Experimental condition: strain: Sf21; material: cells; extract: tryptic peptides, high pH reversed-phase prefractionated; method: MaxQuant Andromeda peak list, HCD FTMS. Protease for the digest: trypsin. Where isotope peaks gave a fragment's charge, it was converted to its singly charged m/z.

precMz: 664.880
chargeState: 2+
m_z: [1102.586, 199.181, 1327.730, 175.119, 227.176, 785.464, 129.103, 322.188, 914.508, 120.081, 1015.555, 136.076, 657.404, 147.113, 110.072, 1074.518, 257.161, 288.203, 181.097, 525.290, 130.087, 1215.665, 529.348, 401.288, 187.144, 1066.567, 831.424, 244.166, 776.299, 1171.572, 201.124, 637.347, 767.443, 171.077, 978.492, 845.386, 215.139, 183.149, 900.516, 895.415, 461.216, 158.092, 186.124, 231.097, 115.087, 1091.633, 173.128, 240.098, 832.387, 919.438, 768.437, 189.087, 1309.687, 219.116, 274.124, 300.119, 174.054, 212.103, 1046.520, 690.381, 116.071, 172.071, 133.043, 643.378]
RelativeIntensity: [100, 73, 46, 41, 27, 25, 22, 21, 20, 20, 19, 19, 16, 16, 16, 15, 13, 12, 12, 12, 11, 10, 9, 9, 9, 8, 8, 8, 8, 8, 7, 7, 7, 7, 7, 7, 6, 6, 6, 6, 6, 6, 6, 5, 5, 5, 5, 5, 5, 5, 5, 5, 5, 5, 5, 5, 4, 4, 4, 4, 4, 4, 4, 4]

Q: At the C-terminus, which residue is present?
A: Arginine, R.

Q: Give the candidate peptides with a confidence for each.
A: ILSTEQQQLLR
Posterior probability: 0.99

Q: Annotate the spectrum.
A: 158.092 -> y1-NH3, 171.077 -> ST-H2O internal, 173.128 -> LS-CO internal, 175.119 -> y1, 189.087 -> ST internal, 199.181 -> a2, 201.124 -> LS internal, 227.176 -> b2, 231.097 -> TE internal, 288.203 -> y2, 401.288 -> y3, 529.348 -> y4, 657.404 -> y5, 768.437 -> y6-NH3, 785.464 -> y6, 914.508 -> y7, 1015.555 -> y8, 1102.586 -> y9, 1215.665 -> y10

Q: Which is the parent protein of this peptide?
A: Structural maintenance of chromosomes protein (LOC118276240, A0A9R0DEU8, Spodoptera frugiperda), residues 290 to 300; it is shared, with other genes numbering 2.

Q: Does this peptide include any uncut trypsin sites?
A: It has none.

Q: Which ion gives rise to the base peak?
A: The signal at m/z 1102.586 corresponds to y9, namely the last 9 residues (STEQQQLLR), charge 1+.